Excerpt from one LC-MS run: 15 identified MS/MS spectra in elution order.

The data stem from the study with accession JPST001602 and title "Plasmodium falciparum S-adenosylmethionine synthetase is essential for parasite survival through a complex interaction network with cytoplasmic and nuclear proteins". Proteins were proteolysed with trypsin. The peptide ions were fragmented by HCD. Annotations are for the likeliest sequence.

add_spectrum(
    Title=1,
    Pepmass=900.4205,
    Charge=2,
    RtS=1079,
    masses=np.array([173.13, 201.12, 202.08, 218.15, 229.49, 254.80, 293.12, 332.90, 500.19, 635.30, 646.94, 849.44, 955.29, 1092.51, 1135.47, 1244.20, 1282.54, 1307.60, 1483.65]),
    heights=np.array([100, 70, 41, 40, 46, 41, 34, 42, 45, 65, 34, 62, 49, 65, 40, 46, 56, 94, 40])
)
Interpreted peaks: y2 +AK 218.15, y6 635.30, y8 +TI 849.44, y10 +NE 1092.51, y12 +SQ 1307.60, b2 +TV 201.12, a2 173.13, int(SN) 202.08
Hits:
1. TVYESQNETISNTDAK (0.90)
PTMs: none | Chemical formula: C74H118N20O32 | Monoisotopic mass: 1798.8221 Da | Error: +2.4 ppm | Matched intensity: 53% | Backbone bonds with an ion: 6 of 15 | Order not shown by the fragments: T1-V2, Y3-E4, S5-Q6, N7-E8, T9-I10, S11-D14, A15-K16

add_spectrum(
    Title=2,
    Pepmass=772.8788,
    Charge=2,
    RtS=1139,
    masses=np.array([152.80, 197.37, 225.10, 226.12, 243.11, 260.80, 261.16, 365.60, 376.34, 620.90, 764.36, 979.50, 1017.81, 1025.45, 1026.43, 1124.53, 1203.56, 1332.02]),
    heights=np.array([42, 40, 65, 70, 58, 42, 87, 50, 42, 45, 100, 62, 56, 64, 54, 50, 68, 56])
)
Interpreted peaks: y2 +NK 261.16, y8 979.50, y10 +SH 1203.56, b2 +QN 243.11, b2-H2O 225.10, b9-NH3 1025.45, precursor-NH3++ 764.36
Hits:
1. QNVSHTNFNIENK (0.90)
PTMs: none | Chemical formula: C65H101N21O23 | Monoisotopic mass: 1543.7379 Da | Error: +3.3 ppm | Matched intensity: 48% | Backbone bonds with an ion: 4 of 12 | Order not shown by the fragments: Q1-N2, S4-H5, T6-E11, N12-K13

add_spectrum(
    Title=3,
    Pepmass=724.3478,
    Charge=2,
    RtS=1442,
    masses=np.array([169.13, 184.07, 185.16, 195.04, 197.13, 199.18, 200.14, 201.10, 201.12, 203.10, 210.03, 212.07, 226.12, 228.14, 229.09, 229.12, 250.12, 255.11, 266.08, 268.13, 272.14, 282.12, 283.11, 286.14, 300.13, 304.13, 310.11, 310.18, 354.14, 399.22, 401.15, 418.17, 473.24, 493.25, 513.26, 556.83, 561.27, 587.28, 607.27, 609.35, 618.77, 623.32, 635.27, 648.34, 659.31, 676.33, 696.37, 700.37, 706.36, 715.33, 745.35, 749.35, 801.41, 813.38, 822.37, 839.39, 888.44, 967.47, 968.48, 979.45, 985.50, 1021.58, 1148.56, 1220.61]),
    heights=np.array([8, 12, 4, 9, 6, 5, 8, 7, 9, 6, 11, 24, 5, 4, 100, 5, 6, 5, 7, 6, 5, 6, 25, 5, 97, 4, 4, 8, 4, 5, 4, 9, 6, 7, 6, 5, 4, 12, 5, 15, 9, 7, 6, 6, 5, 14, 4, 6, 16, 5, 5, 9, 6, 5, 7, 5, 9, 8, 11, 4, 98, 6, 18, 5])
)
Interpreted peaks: y2 +YK 310.18, y3 +Y 473.24, y4 +N 587.28, y5 +L 700.37, y6 +T 801.41, y7 +S 888.44, y8 +P 985.50, y8++ 493.25, y9 +Y 1148.56, b2 +NN 229.09, b3 +A 300.13, y8-NH3 968.48, b2-NH3 212.07, b3-H2O 282.12, b3-NH3 283.11, a2 201.10, a3 272.14, precursor-H2O++ 715.33, int(LN-CO) 200.14, int(LN) 228.14, int(PST-H2O) 268.13, int(PST) 286.14, int(PSTL) 399.22, int(PSTLNY) 676.33
Hits:
1. NNAYPSTLNYYK (0.99)
PTMs: none | Chemical formula: C66H94N16O21 | Monoisotopic mass: 1446.6779 Da | Error: +2.1 ppm | Matched intensity: 65% | Backbone bonds with an ion: 9 of 11 | Order not shown by the fragments: Y11-K12

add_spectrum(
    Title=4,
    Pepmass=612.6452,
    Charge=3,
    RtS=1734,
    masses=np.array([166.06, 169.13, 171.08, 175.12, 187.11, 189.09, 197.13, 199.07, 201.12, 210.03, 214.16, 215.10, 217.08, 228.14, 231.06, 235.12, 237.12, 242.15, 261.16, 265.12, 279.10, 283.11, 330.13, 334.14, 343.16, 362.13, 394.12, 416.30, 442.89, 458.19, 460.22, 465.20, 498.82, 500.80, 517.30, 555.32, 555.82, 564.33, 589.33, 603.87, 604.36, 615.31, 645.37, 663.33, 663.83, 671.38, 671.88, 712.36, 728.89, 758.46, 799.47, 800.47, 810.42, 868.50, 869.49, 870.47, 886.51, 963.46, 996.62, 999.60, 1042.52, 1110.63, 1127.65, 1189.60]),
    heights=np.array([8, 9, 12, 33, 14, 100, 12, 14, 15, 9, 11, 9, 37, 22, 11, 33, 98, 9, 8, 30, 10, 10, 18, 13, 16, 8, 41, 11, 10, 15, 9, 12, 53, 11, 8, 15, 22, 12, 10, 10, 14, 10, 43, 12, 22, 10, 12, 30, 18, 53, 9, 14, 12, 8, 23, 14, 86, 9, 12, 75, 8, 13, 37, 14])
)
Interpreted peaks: y1 +R 175.12, y3 +LK 416.30, y5 +ND 645.37, y6 +I 758.46, y7 +Q 886.51, y8 +I 999.60, y9 +Q 1127.65, y9++ 564.33, y11++ +DV 671.38, y12++ +D 728.89, y13++ +Y 810.42, b2 +DT 217.08, y7-H2O 868.50, y7-NH3 869.49, y9-NH3 1110.63, y9-H2O++ 555.32, y9-NH3++ 555.82, b2-H2O 199.07, b3-H2O 362.13, a2 189.09, int(DV-CO) 187.11, int(QI-CO) 214.16, int(DV) 215.10, int(VQ) 228.14, int(DD) 231.06, int(TY-CO) 237.12, int(QI) 242.15, int(TY) 265.12, int(YD) 279.10, int(DDV) 330.13, int(DVQ) 343.16, int(YDD) 394.12, int(DDVQ) 458.19, y11++ isotope 671.88
Hits:
1. DTYDDVQIQINDLKR (0.99)
PTMs: none | Chemical formula: C78H126N22O29 | Monoisotopic mass: 1834.9061 Da | Error: +4.2 ppm | Matched intensity: 69% | Backbone bonds with an ion: 10 of 14 | Order not shown by the fragments: D1-T2, D5-V6, N11-D12, L13-K14

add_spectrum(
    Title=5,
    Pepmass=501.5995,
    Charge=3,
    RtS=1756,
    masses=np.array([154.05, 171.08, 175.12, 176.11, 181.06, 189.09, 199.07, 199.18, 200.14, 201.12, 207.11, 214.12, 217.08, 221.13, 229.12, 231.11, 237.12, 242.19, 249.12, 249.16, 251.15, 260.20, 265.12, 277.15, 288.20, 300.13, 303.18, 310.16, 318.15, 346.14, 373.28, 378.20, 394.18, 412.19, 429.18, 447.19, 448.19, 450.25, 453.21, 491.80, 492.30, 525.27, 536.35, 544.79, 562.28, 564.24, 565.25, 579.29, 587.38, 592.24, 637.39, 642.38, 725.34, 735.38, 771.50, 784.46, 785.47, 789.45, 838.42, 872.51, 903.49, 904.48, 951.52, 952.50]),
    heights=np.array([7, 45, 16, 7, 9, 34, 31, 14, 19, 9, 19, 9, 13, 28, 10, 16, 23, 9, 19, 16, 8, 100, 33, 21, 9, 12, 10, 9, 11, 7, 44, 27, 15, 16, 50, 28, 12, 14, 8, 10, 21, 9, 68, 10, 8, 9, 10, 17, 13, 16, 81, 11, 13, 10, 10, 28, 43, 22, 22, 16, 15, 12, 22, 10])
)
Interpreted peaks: y1 +R 175.12, y2 +I 288.20, y4 +NC[+57.0215] 562.28, y5 +Y 725.34, y6 +L 838.42, y7 +L 951.52, y8++ +H 544.79
Hits:
1. VSDIHLLYNC[+57.0215]IR (0.90)
PTMs: carbamidomethylation on C10 | Chemical formula: C66H107N19O19S | Monoisotopic mass: 1501.7711 Da | Error: +3.7 ppm | Matched intensity: 8% | Backbone bonds with an ion: 7 of 11 | Order not shown by the fragments: V1-I4, N9-C10
Apparently also in the isolation window: ADHDLTIGVEFGAR [z=3] - y3 303.18, y4 450.25, y5 579.29, y7 735.38

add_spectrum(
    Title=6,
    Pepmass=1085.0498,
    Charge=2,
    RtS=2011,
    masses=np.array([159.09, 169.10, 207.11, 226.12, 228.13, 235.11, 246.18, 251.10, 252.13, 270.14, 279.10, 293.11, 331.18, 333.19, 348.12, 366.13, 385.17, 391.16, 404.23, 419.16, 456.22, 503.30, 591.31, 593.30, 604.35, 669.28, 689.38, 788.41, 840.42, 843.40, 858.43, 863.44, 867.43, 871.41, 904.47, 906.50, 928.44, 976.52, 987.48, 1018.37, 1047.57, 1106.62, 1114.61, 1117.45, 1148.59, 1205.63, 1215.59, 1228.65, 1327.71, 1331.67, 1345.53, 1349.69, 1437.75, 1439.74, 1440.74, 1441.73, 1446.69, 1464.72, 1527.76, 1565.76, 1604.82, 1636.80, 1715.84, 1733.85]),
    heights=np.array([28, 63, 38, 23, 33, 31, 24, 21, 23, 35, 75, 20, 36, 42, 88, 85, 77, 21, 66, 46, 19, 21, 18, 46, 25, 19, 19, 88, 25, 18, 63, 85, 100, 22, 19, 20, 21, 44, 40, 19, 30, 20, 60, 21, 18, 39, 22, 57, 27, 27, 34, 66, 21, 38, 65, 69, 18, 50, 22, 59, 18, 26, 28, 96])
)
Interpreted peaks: y2 +VK 246.18, y6 689.38, y8 +SQ 904.47, y10 +PL 1114.61, y11 +N 1228.65, y12 +V 1327.71, y14 +NY 1604.82, b2 +YS 251.10
Hits:
1. YSSNLNYVNPLSQSINEVK (0.90)
PTMs: none | Chemical formula: C95H149N25O33 | Monoisotopic mass: 2168.0750 Da | Error: +4.6 ppm | Matched intensity: 10% | Backbone bonds with an ion: 8 of 18 | Order not shown by the fragments: Y1-S2, S3-L5, N6-Y7, P10-L11, S12-Q13, S14-E17, V18-K19

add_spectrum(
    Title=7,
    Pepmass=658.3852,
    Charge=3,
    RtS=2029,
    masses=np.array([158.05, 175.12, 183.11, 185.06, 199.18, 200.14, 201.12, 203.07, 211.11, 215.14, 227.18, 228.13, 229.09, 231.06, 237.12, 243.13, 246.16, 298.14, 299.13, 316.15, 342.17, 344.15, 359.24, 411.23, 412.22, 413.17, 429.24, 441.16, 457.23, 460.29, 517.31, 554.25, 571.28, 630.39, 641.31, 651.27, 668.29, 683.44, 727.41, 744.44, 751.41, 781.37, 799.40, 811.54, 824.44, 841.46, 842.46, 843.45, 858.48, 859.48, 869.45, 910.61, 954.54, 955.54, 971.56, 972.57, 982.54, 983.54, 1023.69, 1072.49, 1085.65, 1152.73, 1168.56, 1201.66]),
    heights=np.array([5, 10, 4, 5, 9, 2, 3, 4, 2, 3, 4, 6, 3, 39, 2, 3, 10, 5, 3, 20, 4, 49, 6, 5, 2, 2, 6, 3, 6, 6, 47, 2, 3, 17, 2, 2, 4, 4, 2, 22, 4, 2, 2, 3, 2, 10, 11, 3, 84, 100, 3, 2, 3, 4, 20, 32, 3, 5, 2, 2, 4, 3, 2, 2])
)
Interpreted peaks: y6 683.44, y7 +K 811.54, y8 +V 910.61, y9 +L 1023.69, y10 +E 1152.73, b2 +LN 228.13, b2-NH3 211.11, b15-NH3++ 841.46, a2 200.14
Hits:
1. LNTYESIELVKPVVLQK (0.90)
PTMs: none | Chemical formula: C91H153N21O27 | Monoisotopic mass: 1972.1245 Da | Error: +4.7 ppm | Matched intensity: 5% | Backbone bonds with an ion: 6 of 16 | Order not shown by the fragments: L1-N2, T3-I7, P12-K17

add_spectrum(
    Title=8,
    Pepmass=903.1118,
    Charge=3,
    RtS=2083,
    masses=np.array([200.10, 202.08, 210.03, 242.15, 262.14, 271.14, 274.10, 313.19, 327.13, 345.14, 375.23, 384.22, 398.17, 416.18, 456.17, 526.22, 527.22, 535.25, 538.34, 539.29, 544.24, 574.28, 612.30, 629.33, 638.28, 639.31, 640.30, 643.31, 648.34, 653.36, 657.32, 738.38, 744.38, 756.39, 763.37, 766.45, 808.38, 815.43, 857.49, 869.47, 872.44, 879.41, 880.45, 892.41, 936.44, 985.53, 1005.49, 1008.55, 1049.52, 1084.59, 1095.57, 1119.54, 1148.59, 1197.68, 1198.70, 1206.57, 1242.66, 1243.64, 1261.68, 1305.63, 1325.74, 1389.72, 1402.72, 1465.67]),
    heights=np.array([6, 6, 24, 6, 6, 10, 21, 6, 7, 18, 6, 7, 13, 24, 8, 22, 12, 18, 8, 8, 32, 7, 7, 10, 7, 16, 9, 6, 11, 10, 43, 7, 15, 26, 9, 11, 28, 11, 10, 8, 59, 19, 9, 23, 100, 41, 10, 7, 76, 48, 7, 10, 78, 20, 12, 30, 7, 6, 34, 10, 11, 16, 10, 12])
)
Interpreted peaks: y2 +DK 262.14, y3 +I 375.23, y4 +C[+57.0215] 535.25, y5 +I 648.34, y6 +D 763.37, y7 +E 892.41, y8 +I 1005.49, y9 +N 1119.54, y10 +S 1206.57, y11 +V 1305.63, y12 +C[+57.0215] 1465.67, b5 538.34, b6 +D 653.36, b7 +I 766.45, b9 +NQ 1008.55, b10 +S 1095.57, b11 +F 1242.66, b10-H2O++ 539.29
Hits:
1. KPNVVDINQSFC[+57.0215]VSNIEDIC[+57.0215]IDK (0.99)
PTMs: carbamidomethylation on C12 and carbamidomethylation on C20 | Chemical formula: C115H187N31O40S2 | Monoisotopic mass: 2706.2993 Da | Error: +5.3 ppm | Matched intensity: 17% | Backbone bonds with an ion: 16 of 22 | Order not shown by the fragments: K1-V5, N8-Q9, D22-K23
Apparently also in the isolation window: TGDAAQIVIGAGINMAM[+15.9949]R [z=2] - b3 274.10, b4 345.14, b5 416.18, b6 544.24, y5 638.28, b7 657.32, b8 756.39, y7 808.38, b9 869.47, y8 879.41, y9 936.44, y10 1049.52, y11 1148.59, y12 1261.68

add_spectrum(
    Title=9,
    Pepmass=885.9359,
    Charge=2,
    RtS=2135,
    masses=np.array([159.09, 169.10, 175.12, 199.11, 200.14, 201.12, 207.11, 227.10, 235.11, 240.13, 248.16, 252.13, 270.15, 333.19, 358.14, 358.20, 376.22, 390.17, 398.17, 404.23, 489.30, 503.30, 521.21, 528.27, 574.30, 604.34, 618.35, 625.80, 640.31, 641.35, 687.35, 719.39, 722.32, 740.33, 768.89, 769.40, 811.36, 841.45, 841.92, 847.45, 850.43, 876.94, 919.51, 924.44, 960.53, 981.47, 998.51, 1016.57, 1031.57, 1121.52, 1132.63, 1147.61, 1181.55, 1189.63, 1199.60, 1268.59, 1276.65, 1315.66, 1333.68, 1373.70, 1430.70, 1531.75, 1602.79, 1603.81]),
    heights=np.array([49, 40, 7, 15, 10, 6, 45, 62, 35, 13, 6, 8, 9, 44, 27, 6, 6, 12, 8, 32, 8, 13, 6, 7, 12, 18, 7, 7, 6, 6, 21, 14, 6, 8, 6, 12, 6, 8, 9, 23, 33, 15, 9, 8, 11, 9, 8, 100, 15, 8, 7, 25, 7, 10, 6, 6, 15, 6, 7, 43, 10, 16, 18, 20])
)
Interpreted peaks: y2 +TK 248.16, y3 +Q 376.22, y4 +I 489.30, y5 +E 618.35, y6 +T 719.39, y8 +SL 919.51, y9 +P 1016.57, y10 +M 1147.61, y10++ 574.30, y11 +E 1276.65, y12 +P 1373.70, y12++ 687.35, y13++ +Y 768.89, b2 +SF 235.11, b3 +Y 398.17, a2 207.11, precursor-H2O++ 876.94, int(PEM) 358.14, int(YPE) 390.17, int(YPEM) 521.21, int(PSLTE) 528.27, int(PSLTEI) 641.35
Hits:
1. SFYPEMPSLTEIQTK (0.99)
PTMs: none | Chemical formula: C80H123N17O26S | Monoisotopic mass: 1769.8546 Da | Error: +1.5 ppm | Matched intensity: 41% | Backbone bonds with an ion: 11 of 14 | Order not shown by the fragments: S1-F2, S8-L9, T14-K15

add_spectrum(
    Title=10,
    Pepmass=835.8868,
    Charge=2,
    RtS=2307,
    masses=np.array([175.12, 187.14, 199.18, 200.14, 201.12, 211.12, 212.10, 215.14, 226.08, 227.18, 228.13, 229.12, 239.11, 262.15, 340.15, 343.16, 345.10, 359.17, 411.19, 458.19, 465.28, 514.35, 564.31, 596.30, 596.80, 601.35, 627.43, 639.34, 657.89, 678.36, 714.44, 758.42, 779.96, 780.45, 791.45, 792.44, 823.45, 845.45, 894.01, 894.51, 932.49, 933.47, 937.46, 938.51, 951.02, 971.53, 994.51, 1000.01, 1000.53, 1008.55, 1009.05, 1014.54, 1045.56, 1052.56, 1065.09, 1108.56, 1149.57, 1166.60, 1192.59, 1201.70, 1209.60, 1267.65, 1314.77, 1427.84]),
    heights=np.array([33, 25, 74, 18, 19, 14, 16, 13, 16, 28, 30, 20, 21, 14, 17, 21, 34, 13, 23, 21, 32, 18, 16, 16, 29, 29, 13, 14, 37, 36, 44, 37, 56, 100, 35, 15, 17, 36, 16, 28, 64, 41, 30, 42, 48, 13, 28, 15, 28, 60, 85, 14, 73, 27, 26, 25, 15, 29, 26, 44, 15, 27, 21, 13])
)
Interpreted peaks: y1 +R 175.12, y4 +FLE 564.31, y5 +N 678.36, y6 +L 791.45, y7 +F 938.51, y8 +N 1052.56, y9 +N 1166.60, y10 +T 1267.65, y9-NH3 1149.57, b2-H2O 226.08
Hits:
1. ENC[+57.0215]TNNFLNFLER (0.90)
PTMs: carbamidomethylation on C3 | Chemical formula: C71H107N21O24S | Monoisotopic mass: 1669.7519 Da | Error: +4.3 ppm | Matched intensity: 14% | Backbone bonds with an ion: 8 of 12 | Order not shown by the fragments: E1-C3, F10-E12

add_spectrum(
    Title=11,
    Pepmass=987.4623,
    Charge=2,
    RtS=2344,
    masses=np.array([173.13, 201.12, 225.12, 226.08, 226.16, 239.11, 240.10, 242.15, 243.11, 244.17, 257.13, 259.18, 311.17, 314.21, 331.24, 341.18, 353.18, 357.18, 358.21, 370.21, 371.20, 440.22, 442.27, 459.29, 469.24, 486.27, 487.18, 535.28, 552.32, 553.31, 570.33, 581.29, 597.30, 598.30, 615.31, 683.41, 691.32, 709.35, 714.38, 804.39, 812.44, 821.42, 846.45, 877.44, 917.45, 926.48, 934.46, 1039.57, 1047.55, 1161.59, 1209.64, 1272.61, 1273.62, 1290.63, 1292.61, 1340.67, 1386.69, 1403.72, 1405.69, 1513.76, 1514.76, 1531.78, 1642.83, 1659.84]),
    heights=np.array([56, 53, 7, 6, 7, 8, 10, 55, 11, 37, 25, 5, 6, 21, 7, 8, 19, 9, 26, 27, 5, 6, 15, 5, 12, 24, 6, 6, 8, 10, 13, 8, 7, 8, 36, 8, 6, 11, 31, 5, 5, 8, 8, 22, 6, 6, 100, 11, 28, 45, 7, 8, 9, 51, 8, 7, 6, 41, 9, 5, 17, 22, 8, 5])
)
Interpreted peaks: y7 846.45, y11 1340.67, b2 +NQ 243.11, b4 +DE 487.18, b2-NH3 226.08
Hits:
1. NQDEFMSYINMNNIIK (0.90)
PTMs: none | Chemical formula: C85H132N22O28S2 | Monoisotopic mass: 1972.9023 Da | Error: +3.9 ppm | Matched intensity: 3% | Backbone bonds with an ion: 4 of 15 | Order not shown by the fragments: N1-Q2, D3-E4, M6-I9, N10-K16
Apparently also in the isolation window: SILQQLENLGYVEQNPK [z=2] - b2 201.12, y2 244.17, b3 314.21, y3 358.21, b4 442.27, y4 486.27, b5 570.33, y5 615.31, b6 683.41, y6 714.38, y7 877.44, y8 934.46, b9 1039.57, y9 1047.55, y10 1161.59, y11 1290.63, y12 1403.72, y13 1531.78

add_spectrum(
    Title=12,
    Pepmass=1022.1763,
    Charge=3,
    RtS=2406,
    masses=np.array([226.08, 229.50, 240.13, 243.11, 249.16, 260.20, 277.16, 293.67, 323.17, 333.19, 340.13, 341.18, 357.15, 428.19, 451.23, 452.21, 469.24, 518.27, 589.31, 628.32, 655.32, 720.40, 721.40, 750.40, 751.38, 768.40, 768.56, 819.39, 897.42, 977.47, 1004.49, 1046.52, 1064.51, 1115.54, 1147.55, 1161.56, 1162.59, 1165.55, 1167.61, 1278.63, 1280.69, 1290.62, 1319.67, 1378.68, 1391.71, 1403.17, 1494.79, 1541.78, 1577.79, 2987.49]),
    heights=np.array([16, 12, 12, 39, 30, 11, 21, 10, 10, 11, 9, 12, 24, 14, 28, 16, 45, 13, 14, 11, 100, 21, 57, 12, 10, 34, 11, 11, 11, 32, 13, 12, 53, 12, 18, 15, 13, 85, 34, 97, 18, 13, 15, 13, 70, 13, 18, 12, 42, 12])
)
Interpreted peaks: y2 +IK 260.20, y11 1167.61, y12 +L 1280.69, y14 +DV 1494.79, b2 +NQ 243.11, b3 +N 357.15, b4 +A 428.19, b26++ 1403.17, b2-NH3 226.08, b3-NH3 340.13
Hits:
1. NQNANSIFQESSHIDVLSSFASNINSIK (0.90)
PTMs: none | Chemical formula: C131H206N38O47 | Monoisotopic mass: 3063.4898 Da | Error: +5.6 ppm | Matched intensity: 16% | Backbone bonds with an ion: 7 of 27 | Order not shown by the fragments: N1-Q2, N5-I14, D15-V16, S18-S26, I27-K28

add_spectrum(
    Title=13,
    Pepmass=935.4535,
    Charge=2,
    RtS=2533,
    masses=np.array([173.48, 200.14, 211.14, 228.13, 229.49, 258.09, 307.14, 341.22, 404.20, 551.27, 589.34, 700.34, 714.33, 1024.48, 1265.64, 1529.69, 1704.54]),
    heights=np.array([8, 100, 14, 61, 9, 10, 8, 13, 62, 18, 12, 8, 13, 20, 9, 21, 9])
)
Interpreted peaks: y2 +C[+57.0215]K 307.14, y3 +P 404.20, y4 +F 551.27, y5 +Y 714.33, y11 1529.69, b2 +NI 228.13, b3 +I 341.22, a2 200.14, int(PC[+57.0215]) 258.09
Hits:
1. NIIYNDIFYYFPC[+57.0215]K (0.90)
PTMs: carbamidomethylation on C13 | Chemical formula: C91H124N18O23S | Monoisotopic mass: 1868.8807 Da | Error: +6.3 ppm | Matched intensity: 77% | Backbone bonds with an ion: 6 of 13 | Order not shown by the fragments: N1-I2, Y4-Y9, C13-K14

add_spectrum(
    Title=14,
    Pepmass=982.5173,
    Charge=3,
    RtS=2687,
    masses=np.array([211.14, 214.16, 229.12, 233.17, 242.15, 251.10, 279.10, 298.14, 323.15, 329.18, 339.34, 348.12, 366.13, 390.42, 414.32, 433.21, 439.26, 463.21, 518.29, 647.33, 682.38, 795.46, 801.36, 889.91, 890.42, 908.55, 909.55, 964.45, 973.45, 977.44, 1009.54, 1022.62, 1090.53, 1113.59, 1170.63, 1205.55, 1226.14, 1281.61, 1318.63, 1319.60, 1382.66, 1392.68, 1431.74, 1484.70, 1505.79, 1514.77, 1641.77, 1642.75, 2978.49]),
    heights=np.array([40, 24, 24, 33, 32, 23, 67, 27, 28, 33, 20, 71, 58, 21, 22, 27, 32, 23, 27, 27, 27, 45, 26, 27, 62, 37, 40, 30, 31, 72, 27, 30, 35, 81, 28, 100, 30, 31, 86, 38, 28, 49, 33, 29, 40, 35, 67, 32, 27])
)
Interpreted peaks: y4 518.29, y5 +E 647.33, y7 +NE 890.42, y8 +S 977.44, y9 +L 1090.53, y10 +D 1205.55, y11 +I 1318.63, y12 +I 1431.74, y19++ 1113.59, b2 +YD 279.10, b3 +S 366.13, b3-H2O 348.12, a2 251.10, int(SIQ) 329.18, int(PIID) 439.26, int(PIIDKD) 682.38
Hits:
1. YDSIQLPIIDKDIIIDLSNEELEEK (0.90)
PTMs: none | Chemical formula: C131H213N29O47 | Monoisotopic mass: 2944.5169 Da | Error: +4.5 ppm | Matched intensity: 44% | Backbone bonds with an ion: 11 of 24 | Order not shown by the fragments: Y1-D2, I4-L6, P7-I13, N19-E20, L22-K25

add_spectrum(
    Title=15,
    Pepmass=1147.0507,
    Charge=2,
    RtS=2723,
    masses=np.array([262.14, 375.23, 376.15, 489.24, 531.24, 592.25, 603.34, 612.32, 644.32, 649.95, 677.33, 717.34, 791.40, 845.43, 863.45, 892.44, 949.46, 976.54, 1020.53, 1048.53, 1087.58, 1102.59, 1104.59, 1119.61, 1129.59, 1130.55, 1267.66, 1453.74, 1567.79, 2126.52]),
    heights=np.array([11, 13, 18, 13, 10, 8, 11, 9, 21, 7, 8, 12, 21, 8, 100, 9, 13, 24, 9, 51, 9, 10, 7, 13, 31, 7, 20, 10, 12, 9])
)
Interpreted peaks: y2 +DK 262.14, y3 +L 375.23, y5 +DI 603.34, y7 +PY 863.45, y8 +I 976.54, y9 +Q 1104.59, y10 +Y 1267.66, y11 +W 1453.74, y12 +N 1567.79, y9-NH3 1087.58, int(PYD) 376.15, int(IPYD) 489.24, int(NWYQ) 592.25
Hits:
1. TSSFMTANWYQIPYDILDK (0.99)
PTMs: none | Chemical formula: C106H153N23O32S | Monoisotopic mass: 2292.0773 Da | Error: +4.2 ppm | Matched intensity: 51% | Backbone bonds with an ion: 9 of 18 | Order not shown by the fragments: T1-A7, P13-Y14, D15-I16, D18-K19